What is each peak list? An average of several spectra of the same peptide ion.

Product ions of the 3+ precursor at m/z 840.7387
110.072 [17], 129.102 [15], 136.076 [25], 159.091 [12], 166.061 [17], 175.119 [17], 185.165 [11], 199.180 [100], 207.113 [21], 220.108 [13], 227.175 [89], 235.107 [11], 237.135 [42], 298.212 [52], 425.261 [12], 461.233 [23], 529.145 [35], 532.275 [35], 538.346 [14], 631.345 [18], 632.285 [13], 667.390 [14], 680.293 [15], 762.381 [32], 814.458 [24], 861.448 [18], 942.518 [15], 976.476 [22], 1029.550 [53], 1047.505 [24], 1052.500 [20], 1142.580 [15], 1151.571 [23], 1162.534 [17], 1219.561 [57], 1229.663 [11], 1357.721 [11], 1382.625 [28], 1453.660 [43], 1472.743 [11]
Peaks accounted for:
175.119,y1 +R
425.261,y3 +HL
538.346,y4 +L
667.390,y5 +E
814.458,y6 +F
942.518,y7 +Q
1029.550,y8 +S
1229.663,y10 +SI
1357.721,y12 +GA
1472.743,y13 +N[Deamidated]
237.135,b2 +VH
110.072,immonium H
159.091,immonium W
Possible identities:
* VHN[Deamidated]SGHWTQN[Deamidated]GASISQFELHLR, probability 90%
* VHNSGHWTQ[Deamidated]N[Deamidated]GASISQFELHLR, probability 10%
Localization is not certain.
Mods: deamidation on N3 and deamidation on N10
Monoisotopic mass: 2519.1942 Da
Protein match: N5-carboxyaminoimidazole ribonucleotide synthase (purK, P09029)
Position in protein: 243-264
Protein's organism: Escherichia coli
Stretches of unproven order: V1-H2, N3-Q9, G11-A12, S13-I14, H20-L21

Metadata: organism=Escherichia coli. The technique used to fragment the peptides was HCD.